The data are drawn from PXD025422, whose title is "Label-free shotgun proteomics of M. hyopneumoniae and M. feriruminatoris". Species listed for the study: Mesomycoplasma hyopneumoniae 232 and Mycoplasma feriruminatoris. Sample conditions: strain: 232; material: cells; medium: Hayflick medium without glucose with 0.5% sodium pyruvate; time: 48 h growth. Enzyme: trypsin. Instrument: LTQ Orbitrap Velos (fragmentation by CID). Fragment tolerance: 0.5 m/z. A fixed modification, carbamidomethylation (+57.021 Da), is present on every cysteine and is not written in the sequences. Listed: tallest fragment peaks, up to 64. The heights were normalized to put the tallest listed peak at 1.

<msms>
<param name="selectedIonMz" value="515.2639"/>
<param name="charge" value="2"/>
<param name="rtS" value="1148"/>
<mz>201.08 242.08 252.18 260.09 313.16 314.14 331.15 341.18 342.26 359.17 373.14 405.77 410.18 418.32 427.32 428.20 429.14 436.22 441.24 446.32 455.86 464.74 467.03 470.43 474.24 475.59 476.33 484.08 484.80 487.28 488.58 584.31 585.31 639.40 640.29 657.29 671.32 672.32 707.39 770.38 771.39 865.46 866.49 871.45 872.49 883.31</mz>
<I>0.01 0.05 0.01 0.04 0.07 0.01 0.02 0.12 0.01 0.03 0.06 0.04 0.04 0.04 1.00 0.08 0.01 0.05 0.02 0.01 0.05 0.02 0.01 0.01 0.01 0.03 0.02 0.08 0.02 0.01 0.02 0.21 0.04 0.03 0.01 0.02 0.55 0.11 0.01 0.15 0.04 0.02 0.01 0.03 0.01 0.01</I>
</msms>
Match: TGTVSPNPEK
Est. probability: 99%
Runners-up: none close
Chemical formula: C43H72N12O17
Precursor error: -0.6 ppm
Cleavages seen: 6 of 9
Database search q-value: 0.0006
Protein match: Large ribosomal subunit protein uL1 (rplA, Q600J7)
Protein's organism: Mesomycoplasma hyopneumoniae
Precursor neutral mass: 1028.513 Da
Peak identities: 427.32 [y8-H2O²⁺], 671.32 [y6], 584.31 [y5], 770.38 [y7], 341.18 [b4-H2O], 672.32 [y6 isotope], 373.14 [y3], 242.08 [b3-H2O], 436.22 [y8²⁺], 260.09 [b3], 585.31 [y5 isotope], 771.39 [y7 isotope], 639.40 [b7-H2O], 359.17 [b4], 871.45 [y8], 657.29 [b7], 487.28 [y4], 872.49 [y8 isotope]